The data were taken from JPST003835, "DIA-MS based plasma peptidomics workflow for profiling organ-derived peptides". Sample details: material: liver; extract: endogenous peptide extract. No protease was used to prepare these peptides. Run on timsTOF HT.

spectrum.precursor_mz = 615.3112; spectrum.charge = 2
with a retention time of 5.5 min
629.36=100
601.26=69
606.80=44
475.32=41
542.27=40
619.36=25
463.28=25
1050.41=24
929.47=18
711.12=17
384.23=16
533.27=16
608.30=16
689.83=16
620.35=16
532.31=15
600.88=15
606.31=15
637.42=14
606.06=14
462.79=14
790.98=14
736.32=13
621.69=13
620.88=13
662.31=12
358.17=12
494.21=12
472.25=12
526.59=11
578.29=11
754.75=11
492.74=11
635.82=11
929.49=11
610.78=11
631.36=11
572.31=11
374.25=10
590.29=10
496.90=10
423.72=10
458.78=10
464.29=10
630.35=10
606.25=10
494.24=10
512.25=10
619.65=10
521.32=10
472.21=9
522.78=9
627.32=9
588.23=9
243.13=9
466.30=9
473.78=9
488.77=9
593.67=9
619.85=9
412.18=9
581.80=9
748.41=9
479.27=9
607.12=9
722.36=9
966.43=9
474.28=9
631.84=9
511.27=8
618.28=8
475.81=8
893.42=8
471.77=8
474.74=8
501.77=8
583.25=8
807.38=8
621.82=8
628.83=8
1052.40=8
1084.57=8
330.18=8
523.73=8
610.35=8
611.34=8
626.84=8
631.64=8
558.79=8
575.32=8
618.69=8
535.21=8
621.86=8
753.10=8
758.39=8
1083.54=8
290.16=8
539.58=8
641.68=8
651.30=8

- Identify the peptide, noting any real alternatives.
  DGKGNEPGTKVQ
Assignment confidence: very strong

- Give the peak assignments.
  b4 358.17, y3 374.25, b5 472.21, b10++ 492.74, y5 532.31, b11-H2O++ 533.27, b11++ 542.27, b6-H2O 583.25, b6 601.26, precursor-H2O++ 606.31, precursor-NH3++ 606.80, y6-H2O 611.34, y6 629.36, y9 929.47, b11 1083.54

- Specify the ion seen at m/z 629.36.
  For m/z 629.36, the assignment is y6: the last 6 residues (PGTKVQ), charge 1+.

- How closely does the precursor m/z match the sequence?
  The calculated value is m/z 615.3097, and the resulting error is +2.5 ppm.

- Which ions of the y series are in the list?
  y3, y5, y6 and y9.

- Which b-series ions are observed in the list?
  b4, b5, b6, b10 and b11.